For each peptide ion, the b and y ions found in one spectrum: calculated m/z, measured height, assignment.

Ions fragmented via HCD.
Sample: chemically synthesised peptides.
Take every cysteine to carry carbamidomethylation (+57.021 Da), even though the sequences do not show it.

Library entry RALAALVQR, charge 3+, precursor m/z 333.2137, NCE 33
{175.119, 6943} y1
{228.146, 850} b2
{303.178, 5605} y2
{341.230, 3091} b3
{402.246, 9999} y3
{412.261, 7470} b8 2+
{412.267, 7470} b4
{483.304, 8246} b5
{515.330, 3589} y4
{586.367, 1295} y5
{596.388, 1587} b6

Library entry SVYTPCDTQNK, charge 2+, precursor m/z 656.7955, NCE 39
{147.113, 970} y1
{187.108, 5424} b2
{261.156, 2134} y2
{350.171, 1539} b3
{389.214, 906} y3
{431.690, 2724} y7 2+
{451.219, 366} b4
{490.262, 3715} y4
{605.289, 2319} y5
{765.320, 3559} y6
{862.372, 9999} y7
{963.420, 1682} y8
{1126.483, 804} y9

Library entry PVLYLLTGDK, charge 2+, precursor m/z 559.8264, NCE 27
{147.113, 349} y1
{197.128, 6816} b2
{262.140, 157} y2
{310.213, 2456} b3
{319.161, 445} y3
{420.209, 1004} y4
{461.766, 103} y8 2+
{473.276, 745} b4
{511.300, 103} y9 2+
{533.293, 1132} y5
{586.360, 432} b5
{646.377, 1716} y6
{699.444, 233} b6
{800.492, 86} b7
{809.440, 4238} y7
{922.524, 9999} y8
{972.540, 97} b9
{1021.593, 1911} y9

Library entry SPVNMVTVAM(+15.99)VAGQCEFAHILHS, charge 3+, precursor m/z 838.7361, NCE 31
{185.092, 4575} b2
{243.109, 3823} y2
{284.160, 9999} b3
{398.203, 2480} b4
{529.244, 2123} b5
{628.312, 1714} b6
{729.360, 1800} b7
{824.441, 1988} y7
{828.428, 2934} b8
{899.466, 1854} b9
{943.948, 1780} y17 2+
{1046.501, 1789} b10
{1113.515, 2727} y9
{1298.595, 4953} y11
{1369.632, 3891} y12